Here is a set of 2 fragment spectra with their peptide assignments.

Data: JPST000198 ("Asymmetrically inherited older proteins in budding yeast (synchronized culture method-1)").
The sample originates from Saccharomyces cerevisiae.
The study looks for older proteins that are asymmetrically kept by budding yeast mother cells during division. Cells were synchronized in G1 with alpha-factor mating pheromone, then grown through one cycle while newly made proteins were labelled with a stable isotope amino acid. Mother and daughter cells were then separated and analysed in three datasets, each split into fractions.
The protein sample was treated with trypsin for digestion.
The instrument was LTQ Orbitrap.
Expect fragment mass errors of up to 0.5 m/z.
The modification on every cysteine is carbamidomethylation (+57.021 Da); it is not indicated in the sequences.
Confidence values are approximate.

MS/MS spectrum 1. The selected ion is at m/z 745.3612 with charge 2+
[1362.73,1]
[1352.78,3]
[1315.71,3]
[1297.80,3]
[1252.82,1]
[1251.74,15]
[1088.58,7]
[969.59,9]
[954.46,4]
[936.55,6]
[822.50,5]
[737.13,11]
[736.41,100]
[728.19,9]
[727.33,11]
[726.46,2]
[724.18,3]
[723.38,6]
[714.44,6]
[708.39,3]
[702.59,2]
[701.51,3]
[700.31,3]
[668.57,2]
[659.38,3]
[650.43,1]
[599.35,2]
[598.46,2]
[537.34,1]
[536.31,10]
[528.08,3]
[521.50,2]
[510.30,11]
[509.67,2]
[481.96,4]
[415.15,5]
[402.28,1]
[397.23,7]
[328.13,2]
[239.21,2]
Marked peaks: 1088.58 -> y10; 1251.74 -> y11; 1352.78 -> y12; 239.21 -> b2; 402.28 -> b3; 1315.71 -> b12; 1297.80 -> b12-18; 701.51 -> a7; 736.41 -> p-18^2; 1252.82 -> y11 iso1
Proposed peptides:
1. HTYGGNVVTDRDR | fairly confident
Formula: C61H96N22O22; Matched intensity: 50%; Cleavages seen: 4 of 12; From protein: Serine/threonine-protein kinase KIN4 (KIN4, Q01919); Observed mass: 1488.708 Da

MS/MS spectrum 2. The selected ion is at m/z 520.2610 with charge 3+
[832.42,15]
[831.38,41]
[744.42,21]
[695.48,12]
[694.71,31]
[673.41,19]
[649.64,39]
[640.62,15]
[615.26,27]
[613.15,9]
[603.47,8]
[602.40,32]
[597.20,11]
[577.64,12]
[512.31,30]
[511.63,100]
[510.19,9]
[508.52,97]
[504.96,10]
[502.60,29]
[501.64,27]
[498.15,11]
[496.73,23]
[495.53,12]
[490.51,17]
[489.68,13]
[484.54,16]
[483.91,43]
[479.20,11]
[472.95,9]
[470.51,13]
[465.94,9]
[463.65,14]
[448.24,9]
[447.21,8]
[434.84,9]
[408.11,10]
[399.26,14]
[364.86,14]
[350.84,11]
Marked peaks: 602.40 -> y5; 673.41 -> y6; 744.42 -> y7; 831.38 -> y8; 472.95 -> y9^2; 649.64 -> y12^2; 615.26 -> b5; 364.86 -> b6^2; 408.11 -> b7^2; 479.20 -> b9^2; 597.20 -> b5-18; 434.84 -> b8-18^2; 603.47 -> y5 iso1; 832.42 -> y8 iso1
Proposed peptides:
1. CTTDHISAAGVWLK | fairly confident
Formula: C68H107N19O21S; Matched intensity: 31%; Cleavages seen: 6 of 13; From protein: Homocitrate dehydratase, mitochondrial (ACO2, P39533); Observed mass: 1557.761 Da